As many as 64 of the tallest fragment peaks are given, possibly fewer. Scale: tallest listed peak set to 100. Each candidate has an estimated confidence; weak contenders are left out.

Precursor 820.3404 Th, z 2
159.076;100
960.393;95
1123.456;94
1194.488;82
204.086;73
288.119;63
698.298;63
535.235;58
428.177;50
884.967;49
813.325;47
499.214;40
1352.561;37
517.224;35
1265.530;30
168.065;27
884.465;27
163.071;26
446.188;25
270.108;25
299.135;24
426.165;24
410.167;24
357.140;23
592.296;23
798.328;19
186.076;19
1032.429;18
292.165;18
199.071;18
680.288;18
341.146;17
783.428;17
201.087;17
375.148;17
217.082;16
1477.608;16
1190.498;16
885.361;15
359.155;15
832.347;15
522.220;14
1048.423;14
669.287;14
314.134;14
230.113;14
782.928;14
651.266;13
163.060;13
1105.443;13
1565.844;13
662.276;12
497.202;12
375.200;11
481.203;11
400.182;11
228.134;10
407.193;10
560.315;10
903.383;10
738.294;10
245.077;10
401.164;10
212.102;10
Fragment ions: 163.07 [y2 +SG]; 535.24 [y5 +KDE]; 698.30 [y6 +Y]; 813.33 [y7 +D]; 960.39 [y8 +F]; 1123.46 [y9 +Y]; 1194.49 [y10 +A]; 1265.53 [y11 +A]; 1352.56 [y12 +S]; 159.08 [b2 +SA]; 288.12 [b3 +E]; 375.15 [b4 +S]; 446.19 [b5 +A]; 517.22 [b6 +A]; 680.29 [b7 +Y]; 1105.44 [b10 +FDY]; 1477.61 [b13 +KDE]; 270.11 [b3-H2O]; 357.14 [b4-H2O]; 428.18 [b5-H2O]; 499.21 [b6-H2O]; 662.28 [b7-H2O]; 199.07 [int ES-H2O]; 201.09 [int AE]; 212.10 [int SAA-H2O]; 217.08 [int ES]; 230.11 [int SAA]; 245.08 [int DE]; 292.17 [int YK]; 359.16 [int AESA]; 407.19 [int DYK]; 426.17 [int YFD]; 497.20 [int AYFD]; 522.22 [int DYKD]
First choice: SAESAAYFDYKDESG, very high, 99%
Mods: none
Chemical formula: C71H98N16O29
Calculated mass: 1638.6686 Da
Matched intensity: 67%
Bonds covered: 10 of 14
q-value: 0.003
Residues whose order the peaks leave open: S1-A2, K11-E13, S14-G15

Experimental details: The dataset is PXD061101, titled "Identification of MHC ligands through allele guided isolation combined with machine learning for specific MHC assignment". Species of origin: Homo sapiens. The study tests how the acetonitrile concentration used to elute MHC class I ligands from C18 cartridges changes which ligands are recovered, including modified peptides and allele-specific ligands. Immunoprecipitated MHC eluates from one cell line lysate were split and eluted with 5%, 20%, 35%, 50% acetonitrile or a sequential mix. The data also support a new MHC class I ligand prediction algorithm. W6/32 immunoprecipitation of MHC class I from CHAPS lysates, TFA elution, split onto C18 Sep-Pak with 5/20/35/50% ACN or sequential elution, C18 desalting; nanoLC (EASY-nLC 1200, C18-AQ, 44 min) on Orbitrap Exploris 480 / Q Exactive, DDA. Sample conditions: strain: LP-1; material: cell line MHC class I immunopeptides; extract: 20% acetonitrile C18 elution. Sample preparation did not include digestion with a protease. The method of fragmentation was HCD.